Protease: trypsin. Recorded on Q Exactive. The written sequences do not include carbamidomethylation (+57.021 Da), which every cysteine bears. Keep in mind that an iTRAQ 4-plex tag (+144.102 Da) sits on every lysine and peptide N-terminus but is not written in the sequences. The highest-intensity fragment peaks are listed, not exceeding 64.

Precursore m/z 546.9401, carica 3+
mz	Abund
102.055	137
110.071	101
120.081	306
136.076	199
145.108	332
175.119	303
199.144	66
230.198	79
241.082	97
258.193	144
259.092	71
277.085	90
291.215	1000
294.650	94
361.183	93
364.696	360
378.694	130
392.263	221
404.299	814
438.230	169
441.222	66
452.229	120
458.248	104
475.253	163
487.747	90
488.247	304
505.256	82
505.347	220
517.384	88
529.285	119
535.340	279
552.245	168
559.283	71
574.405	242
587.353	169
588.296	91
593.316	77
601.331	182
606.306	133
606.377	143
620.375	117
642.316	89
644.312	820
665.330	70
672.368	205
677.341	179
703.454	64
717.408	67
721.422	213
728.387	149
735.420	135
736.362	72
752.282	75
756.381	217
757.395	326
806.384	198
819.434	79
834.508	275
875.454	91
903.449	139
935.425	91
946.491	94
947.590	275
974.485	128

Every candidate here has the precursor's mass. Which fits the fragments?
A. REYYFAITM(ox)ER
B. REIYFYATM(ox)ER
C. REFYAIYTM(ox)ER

A, sequence REYYFAITM(ox)ER. Counting the matched b and y ions gives 11 for A, 2 for B and 2 for C.

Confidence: confident, 99%
Peak annotations: E immonium at 102.055; F immonium at 120.081; Y immonium at 136.076; tag ion at 145.108; y1 at 175.119; b4++ at 378.694; b5++ at 452.229; b6++ at 487.747; y4-CH4SO at 488.247; y4 at 552.245; b3 at 593.316; y5-CH4SO at 601.331; y5 at 665.330; y6-CH4SO at 672.368; a4 at 728.387; y6 at 736.362; b4 at 756.381; y7-CH4SO at 819.434; a5 at 875.454; b5 at 903.449; a6 at 946.491; b6 at 974.485